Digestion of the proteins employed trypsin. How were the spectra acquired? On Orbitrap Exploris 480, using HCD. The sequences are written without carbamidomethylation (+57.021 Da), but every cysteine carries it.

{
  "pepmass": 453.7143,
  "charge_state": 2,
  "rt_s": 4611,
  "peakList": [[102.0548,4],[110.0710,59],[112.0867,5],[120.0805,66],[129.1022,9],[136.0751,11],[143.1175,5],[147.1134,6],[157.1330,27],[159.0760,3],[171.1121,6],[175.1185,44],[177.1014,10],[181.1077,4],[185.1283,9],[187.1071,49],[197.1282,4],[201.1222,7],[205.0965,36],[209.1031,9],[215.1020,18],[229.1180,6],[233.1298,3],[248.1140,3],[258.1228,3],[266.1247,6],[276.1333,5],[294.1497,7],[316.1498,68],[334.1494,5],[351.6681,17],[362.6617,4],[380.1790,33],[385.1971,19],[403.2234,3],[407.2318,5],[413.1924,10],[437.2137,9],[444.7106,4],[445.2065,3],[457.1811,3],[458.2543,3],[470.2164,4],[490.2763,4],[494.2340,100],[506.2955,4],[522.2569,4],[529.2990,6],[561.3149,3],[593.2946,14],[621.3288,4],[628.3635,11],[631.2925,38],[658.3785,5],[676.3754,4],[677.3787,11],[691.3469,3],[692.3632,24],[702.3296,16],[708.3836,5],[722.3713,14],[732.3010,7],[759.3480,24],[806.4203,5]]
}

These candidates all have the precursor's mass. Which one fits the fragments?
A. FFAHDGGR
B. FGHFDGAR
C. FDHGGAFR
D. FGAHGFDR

Answer: D
The number of matched b and y ions is 4 for A, 7 for B, 5 for C and 14 for D.

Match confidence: 99%
Annotation: 494.2340 is y(4) | 316.1498 is y(5)²⁺ | 120.0805 is immonium F | 110.0710 is immonium H | 175.1185 is y(1) | 631.2925 is y(5) | 205.0965 is b(2) | 380.1790 is y(7)²⁺ | 759.3480 is y(7) | 385.1971 is a(4) | 351.6681 is y(6)²⁺ | 702.3296 is y(6) | 413.1924 is b(4) | 177.1014 is a(2) | 437.2137 is y(3) | 209.1031 is int. AH | 732.3010 is b(7) | 266.1247 is int. GAH | 276.1333 is b(3) | 112.0867 is immonium R-NH3 | 444.7106 is parent-H2O²⁺ | 470.2164 is b(5) | 181.1077 is int. AH-CO | 457.1811 is int. HGFD | 258.1228 is b(3)-H2O